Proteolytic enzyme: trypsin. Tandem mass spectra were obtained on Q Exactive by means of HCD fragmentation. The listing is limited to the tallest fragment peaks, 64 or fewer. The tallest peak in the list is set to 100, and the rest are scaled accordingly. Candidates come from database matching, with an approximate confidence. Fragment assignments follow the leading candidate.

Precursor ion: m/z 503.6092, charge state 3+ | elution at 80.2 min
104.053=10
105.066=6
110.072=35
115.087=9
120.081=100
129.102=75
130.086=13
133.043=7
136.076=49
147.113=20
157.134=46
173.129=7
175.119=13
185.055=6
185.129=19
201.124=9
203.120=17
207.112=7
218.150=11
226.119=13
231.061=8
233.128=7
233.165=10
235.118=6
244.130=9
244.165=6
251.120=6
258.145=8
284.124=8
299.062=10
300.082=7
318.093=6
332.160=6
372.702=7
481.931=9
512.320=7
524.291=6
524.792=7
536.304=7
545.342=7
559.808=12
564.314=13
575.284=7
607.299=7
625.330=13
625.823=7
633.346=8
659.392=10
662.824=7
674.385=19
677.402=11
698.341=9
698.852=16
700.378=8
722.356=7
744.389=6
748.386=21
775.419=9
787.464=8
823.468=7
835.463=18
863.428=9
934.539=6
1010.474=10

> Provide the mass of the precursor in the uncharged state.
Neutral mass = 3 × (m/z − 1.00728) = 1507.806 Da.

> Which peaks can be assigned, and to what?
175.119 [y1] | 545.342 [y4] | 674.385 [y5] | 787.464 [y6] | 934.539 [y7] | 633.346 [y10^2] | 244.130 [b2] | 575.284 [b5] | 722.356 [b6] | 226.119 [b2-H2O] | 332.160 [internal PYA] | 120.081 [immonium F] | 136.076 [immonium Y]

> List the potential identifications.
KDPYAFLEEIKR (prob. 99%)

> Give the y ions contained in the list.
y1, y4, y5, y6, y7 and y10.

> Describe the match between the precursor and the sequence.
With a calculated m/z of 503.6084, the error comes to +1.5 ppm.

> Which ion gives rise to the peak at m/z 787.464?
mz=787.464; ion=y6; description=the last 6 residues (LEEIKR), charge 1+